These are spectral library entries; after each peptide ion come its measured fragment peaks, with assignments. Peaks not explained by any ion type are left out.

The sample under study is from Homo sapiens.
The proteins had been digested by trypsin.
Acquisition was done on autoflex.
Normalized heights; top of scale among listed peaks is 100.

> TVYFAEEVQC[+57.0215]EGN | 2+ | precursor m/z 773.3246
364.187/76 <b3>
462.129/20 <y4-NH3>
479.152/66 <y4>
481.240/24 <int. VYFA>
511.260/35 <b4>
582.286/34 <b5>
607.212/92 <y5>
693.316/42 <b6-H2O>
706.280/32 <y6>
711.333/46 <b6>
822.366/51 <b7-H2O>
840.375/100 <b7>
921.427/44 <b8-H2O>
939.448/51 <b8>
1067.507/26 <b9>
Reliability: high

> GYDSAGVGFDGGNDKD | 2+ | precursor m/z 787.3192
423.144/6 <b4>
466.192/12 <a5>
494.188/6 <b5>
530.225/7 <y5-H2O>
619.774/9 <y13++>
650.274/20 <b7>
677.272/6 <y14++>
707.290/6 <b8>
712.279/9 <b15-NH3++>
720.280/7 <y7>
778.312/12 <parent-H2O++>
778.804/8 <parent-NH3++>
906.365/6 <y9-H2O>
924.370/100 <y9>
1023.443/16 <y10>
1065.431/8 <b12-H2O>
1080.458/44 <y11>
Reliability: high